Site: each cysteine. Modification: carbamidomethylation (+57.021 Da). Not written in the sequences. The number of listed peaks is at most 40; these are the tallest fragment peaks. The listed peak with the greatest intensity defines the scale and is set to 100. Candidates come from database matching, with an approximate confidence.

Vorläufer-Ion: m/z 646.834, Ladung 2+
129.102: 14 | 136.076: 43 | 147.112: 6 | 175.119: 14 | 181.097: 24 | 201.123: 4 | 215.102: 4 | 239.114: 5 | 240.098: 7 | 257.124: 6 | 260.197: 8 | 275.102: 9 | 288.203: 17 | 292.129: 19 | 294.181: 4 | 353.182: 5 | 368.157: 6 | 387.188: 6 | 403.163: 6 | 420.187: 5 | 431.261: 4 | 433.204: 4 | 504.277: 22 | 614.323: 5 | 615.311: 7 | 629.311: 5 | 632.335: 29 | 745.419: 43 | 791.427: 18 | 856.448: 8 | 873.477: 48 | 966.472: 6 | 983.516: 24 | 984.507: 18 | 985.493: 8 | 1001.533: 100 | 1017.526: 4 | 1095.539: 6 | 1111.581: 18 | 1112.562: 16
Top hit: YQQQLQSEIR
ID confidence: high
Alternative assignments: -
Formula: C55H89N17O19
Calculated monoisotopic mass: 1291.6521 Da
Cleavages seen: 7 of 9
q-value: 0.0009
From protein: Uncharacterized protein (g.38314, A0A1B6GBD9)
Residues: 212-221
Ions assigned: y1 175.12 | y2 288.20 | y4 504.28 | y5 632.34 | y6 745.42 | y7 873.48 | y8 1001.53 | b2 292.13 | b3 420.19 | y5-H2O 614.32 | y5-NH3 615.31 | y7-NH3 856.45 | y8-H2O 983.52 | y8-NH3 984.51 | y9-H2O 1111.58 | y9-NH3 1112.56 | b2-NH3 275.10 | b3-NH3 403.16 | internal QQ 257.12 | immonium Y 136.08

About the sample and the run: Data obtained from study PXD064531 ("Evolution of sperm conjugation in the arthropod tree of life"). Sample conditions: organism: Cuerna striata; material: spermatostyles (pooled from several males); extract: SDS-PAGE gel slice, in-gel tryptic digest; fraction: gel slice 2. Proteins were cut into peptides with trypsin. Data acquired on Orbitrap Fusion Lumos.